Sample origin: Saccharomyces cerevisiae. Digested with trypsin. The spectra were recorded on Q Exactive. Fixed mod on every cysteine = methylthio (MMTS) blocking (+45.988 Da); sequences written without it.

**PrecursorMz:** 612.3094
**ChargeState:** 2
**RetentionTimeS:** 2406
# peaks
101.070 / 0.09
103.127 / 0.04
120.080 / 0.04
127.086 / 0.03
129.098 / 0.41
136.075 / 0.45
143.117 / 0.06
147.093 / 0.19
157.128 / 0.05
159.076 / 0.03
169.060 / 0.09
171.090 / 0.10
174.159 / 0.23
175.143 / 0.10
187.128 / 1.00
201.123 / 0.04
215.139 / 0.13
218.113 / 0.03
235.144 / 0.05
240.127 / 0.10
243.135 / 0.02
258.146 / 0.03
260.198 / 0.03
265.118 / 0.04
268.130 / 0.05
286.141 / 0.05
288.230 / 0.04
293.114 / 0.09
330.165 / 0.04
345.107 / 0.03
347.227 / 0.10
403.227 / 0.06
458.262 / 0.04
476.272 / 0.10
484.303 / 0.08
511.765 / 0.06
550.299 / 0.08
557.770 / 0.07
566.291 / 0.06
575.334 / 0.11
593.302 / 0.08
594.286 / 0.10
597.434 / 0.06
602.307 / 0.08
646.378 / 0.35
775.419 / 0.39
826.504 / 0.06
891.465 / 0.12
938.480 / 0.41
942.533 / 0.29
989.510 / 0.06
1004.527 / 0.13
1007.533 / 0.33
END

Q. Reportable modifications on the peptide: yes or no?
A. Modifications to report: none.

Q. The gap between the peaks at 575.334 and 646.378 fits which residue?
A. Here the gap is 71.044, a match for alanine (A) with its residue mass of 71.037.

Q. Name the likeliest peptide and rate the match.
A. EGVYEAVESLK (prob. 0.99)

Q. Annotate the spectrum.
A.
260.20 → y2
347.23 → y3
476.27 → y4
575.33 → y5
646.38 → y6
775.42 → y7
938.48 → y8
286.14 → b3
458.26 → y4-18
169.06 → b2-18
268.13 → b3-18
159.08 → a2
258.15 → a3
330.17 → internal ESL
136.08 → imm Y

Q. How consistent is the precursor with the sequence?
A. m/z calculated: 612.3113. Resulting error: -3.2 ppm.

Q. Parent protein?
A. Isocitrate dehydrogenase [NAD] subunit 1, mitochondrial (IDH1, P28834), residues 72 to 82.

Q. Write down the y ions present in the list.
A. y2, y3, y4, y5, y6, y7 and y8.

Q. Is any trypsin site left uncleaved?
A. None.